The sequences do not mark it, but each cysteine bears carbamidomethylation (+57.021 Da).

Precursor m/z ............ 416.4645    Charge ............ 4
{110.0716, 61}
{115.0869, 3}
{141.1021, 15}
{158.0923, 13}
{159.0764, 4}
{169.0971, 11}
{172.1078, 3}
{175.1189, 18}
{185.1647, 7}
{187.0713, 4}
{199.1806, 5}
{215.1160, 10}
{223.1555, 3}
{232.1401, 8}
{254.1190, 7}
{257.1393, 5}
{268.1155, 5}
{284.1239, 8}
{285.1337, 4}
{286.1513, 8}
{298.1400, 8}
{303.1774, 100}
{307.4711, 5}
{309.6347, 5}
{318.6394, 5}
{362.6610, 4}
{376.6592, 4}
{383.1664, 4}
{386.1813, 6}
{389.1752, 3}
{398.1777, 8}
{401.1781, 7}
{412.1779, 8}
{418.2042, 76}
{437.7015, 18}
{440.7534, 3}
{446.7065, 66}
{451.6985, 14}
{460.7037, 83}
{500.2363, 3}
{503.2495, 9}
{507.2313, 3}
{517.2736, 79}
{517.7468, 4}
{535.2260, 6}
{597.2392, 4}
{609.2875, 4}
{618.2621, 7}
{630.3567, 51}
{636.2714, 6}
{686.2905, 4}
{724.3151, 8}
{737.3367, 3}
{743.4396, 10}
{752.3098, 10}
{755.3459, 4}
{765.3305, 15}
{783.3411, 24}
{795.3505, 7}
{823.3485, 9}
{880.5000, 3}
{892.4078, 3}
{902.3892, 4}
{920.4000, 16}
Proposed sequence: PADGGHTFHILVDAGR (confident)
Monoisotopic mass: 1661.8274 Da
Explained intensity: 77%
Cleavages seen: 12 of 15
Protein's organism: Homo sapiens
Fragment annotation: 110.07 immonium H | 141.10 a_2 | 158.09 y_1-17 | 159.08 AD-28 internal | 169.10 b_2 | 175.12 y_1 | 187.07 AD internal | 215.12 y_2-17 | 232.14 y_2 | 257.14 FH-28 internal | 268.12 b_6^2 | 284.12 b_3 | 285.13 FH internal | 286.15 y_3-17 | 303.18 y_3 | 307.47 b_9^3 | 309.63 b_7-18^2 | 318.64 b_7^2 | 383.17 b_8-18^2 | 386.18 HTF internal | 401.18 y_4-17 | 418.20 y_4 | 440.75 y_8^2 | 451.70 b_9-18^2 | 460.70 b_9^2 | 507.23 a_6 | 517.27 y_5 | 535.23 b_6 | 618.26 b_7-18 | 630.36 y_6 | 636.27 b_7 | 743.44 y_7 | 755.35 a_8 | 765.33 b_8-18 | 783.34 b_8 | 880.50 y_8 | 892.41 a_9 | 902.39 b_9-18 | 920.40 b_9

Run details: Sample from Homo sapiens. Precursors were fragmented using HCD.